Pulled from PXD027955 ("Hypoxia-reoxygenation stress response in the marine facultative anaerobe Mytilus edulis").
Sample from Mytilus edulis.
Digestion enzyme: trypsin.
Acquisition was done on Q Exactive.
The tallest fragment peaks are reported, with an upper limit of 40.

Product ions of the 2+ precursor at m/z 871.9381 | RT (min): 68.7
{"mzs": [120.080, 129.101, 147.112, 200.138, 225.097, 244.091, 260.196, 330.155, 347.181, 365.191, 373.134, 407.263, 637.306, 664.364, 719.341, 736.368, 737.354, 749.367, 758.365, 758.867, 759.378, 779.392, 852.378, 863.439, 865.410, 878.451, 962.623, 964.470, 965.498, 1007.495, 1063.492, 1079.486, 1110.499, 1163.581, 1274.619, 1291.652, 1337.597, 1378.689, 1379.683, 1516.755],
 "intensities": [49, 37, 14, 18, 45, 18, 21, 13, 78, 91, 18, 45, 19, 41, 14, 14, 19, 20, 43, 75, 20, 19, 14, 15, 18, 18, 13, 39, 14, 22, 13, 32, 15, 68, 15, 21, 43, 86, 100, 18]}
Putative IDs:
1. NLHSQGVEVDQEFIK: 99%
Modifications: none; Chemical formula: C76H119N21O26; Calculated monoisotopic mass: 1741.8635 Da; Precursor error: -1.1 ppm; Bonds covered: 12 of 14; Precursor neutral mass: 1741.862 Da
Fragment annotation: 120.080 = imm. F, 129.101 = y1-H2O, 147.112 = y1, 200.138 = a2, 225.097 = int(HS), 244.091 = int(DQ), 260.196 = y2, 347.181 = b3-H2O, 365.191 = b3, 373.134 = int(DQE), 407.263 = y3, 637.306 = b6, 664.364 = y5, 719.341 = b7-NH3, 736.368 = b7, 749.367 = y13-H2O²⁺, 758.365 = y13²⁺, 758.867 = y13²⁺ isotope, 779.392 = y6, 863.439 = prec-NH3²⁺, 865.410 = b8, 878.451 = y7, 964.470 = b9, 1007.495 = y8, 1079.486 = b10, 1163.581 = y10, 1274.619 = y11-NH3, 1291.652 = y11, 1378.689 = y12, 1379.683 = y12 isotope